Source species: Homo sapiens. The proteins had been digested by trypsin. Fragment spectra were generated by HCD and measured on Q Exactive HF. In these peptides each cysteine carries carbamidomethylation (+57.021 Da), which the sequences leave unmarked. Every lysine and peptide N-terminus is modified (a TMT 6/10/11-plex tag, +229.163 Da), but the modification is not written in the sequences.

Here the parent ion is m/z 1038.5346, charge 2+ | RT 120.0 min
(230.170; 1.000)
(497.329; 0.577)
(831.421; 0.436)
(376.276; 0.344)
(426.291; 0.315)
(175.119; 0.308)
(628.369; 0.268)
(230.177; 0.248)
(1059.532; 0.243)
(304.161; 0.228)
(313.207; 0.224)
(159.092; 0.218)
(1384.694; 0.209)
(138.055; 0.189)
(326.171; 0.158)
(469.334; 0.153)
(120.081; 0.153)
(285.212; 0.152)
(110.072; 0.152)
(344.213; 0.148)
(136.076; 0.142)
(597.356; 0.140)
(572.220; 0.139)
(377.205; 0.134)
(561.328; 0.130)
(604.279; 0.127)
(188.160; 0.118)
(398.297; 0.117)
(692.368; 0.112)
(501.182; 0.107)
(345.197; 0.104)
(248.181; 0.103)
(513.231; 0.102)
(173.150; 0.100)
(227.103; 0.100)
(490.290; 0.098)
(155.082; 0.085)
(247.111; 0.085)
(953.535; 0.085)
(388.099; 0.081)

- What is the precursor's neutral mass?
  The expression (m/z − 1.00728) × 2 evaluates to 2075.055 Da.

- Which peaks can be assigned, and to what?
  175.119 (y_1+) | 304.161 (y_2+) | 831.421 (y_7+) | 1059.532 (y_9+) | 1384.694 (y_12+) | 377.205 (b_1+) | 490.290 (b_2+) | 561.328 (b_3+) | 692.368 (b_4+) | 513.231 (y_4-NH3+) | 426.291 (b_2-CH4SO+) | 497.329 (b_3-CH4SO+) | 628.369 (b_4-CH4SO+) | 953.535 (b_7-CH4SO+) | 326.171 (internal PID) | 230.170 (intact tag)

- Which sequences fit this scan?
  M[Oxidation]LAMPIDLDTLSPEER
Estimated probability: 0.99

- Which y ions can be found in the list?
  y1, y2, y7, y9 and y12.

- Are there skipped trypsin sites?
  Missed cleavages: none.